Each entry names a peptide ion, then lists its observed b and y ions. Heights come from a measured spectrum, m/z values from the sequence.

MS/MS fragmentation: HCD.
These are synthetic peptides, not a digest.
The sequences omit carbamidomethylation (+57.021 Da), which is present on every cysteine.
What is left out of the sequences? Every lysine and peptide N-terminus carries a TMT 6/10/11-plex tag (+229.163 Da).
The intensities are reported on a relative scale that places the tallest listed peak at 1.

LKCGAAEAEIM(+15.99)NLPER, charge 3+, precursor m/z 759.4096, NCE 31
<pre>
694.884, 1.00 = b9++
594.844, 0.75 = b7++
630.363, 0.50 = b8++
751.426, 0.50 = b10++
175.119, 0.38 = y1+
401.214, 0.38 = y3+
494.804, 0.38 = b5++
530.323, 0.38 = b6++
881.965, 0.25 = b12++
628.341, 0.12 = y5+
824.944, 0.12 = b11++
938.507, 0.12 = b13++
1088.541, 0.12 = y9+
</pre>

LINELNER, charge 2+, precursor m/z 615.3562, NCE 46
<pre>
175.119, 1.00 = y1+
343.254, 0.86 = b1+
570.381, 0.74 = b3+
699.424, 0.64 = b4+
456.338, 0.48 = b2+
531.289, 0.29 = y4+
304.162, 0.16 = y2+
887.458, 0.16 = y7+
418.204, 0.11 = y3+
774.374, 0.11 = y6+
660.331, 0.07 = y5+
812.508, 0.06 = b5+
926.551, 0.03 = b6+
</pre>

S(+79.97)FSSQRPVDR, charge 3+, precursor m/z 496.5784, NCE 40
<pre>
175.119, 1.00 = y1+
486.267, 0.74 = y4+
243.637, 0.13 = y4++
472.749, 0.09 = y8++
546.283, 0.09 = y9++
389.214, 0.07 = y3+
290.146, 0.06 = y2+
397.169, 0.06 = b1+
429.233, 0.06 = y7++
321.688, 0.04 = y5++
385.717, 0.04 = y6++
657.308, 0.04 = b9++
501.734, 0.03 = b6++
544.237, 0.02 = b2+
631.269, 0.01 = b3+
</pre>